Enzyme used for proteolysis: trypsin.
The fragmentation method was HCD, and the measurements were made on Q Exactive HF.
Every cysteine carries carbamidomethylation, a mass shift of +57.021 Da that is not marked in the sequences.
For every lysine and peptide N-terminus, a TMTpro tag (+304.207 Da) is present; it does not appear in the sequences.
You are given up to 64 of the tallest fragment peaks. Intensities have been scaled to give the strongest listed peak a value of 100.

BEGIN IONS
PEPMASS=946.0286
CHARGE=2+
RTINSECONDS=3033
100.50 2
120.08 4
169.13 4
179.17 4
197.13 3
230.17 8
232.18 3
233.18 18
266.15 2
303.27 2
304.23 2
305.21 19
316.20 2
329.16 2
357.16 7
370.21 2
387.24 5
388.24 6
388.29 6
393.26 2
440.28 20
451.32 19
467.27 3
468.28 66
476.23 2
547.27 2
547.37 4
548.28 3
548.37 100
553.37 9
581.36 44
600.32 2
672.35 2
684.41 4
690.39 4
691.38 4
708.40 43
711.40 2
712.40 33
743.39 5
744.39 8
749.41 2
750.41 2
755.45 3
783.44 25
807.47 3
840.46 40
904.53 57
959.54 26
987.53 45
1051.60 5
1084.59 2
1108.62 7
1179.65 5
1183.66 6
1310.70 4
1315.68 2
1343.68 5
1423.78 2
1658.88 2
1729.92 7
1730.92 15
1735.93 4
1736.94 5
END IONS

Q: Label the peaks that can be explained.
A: 548.37 y2, 468.28 b1, 904.53 y5, 987.53 b6, 581.36 b2, 708.40 y3, 840.46 b5, 712.40 b3, 959.54 a6, 783.44 b4, 440.28 a1, 451.32 y1, 305.21 cleaved tag, 553.37 a2, 1108.62 y7, 357.16 int(PVC), 1183.66 b8, 1179.65 y8, 1051.60 y6, 1343.68 b9, 684.41 a3, 690.39 y3-H2O, 120.08 imm F, 1310.70 y9, 169.13 int(PV-CO), 691.38 y3-NH3, 807.47 y4, 755.45 a4, 197.13 int(PV), 1315.68 a9, 1423.78 y10, 1084.59 b7

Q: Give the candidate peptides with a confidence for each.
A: {"YIMAGFPVCPK": "99%"}

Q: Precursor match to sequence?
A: We calculate m/z 946.0269, so the error is +1.8 ppm.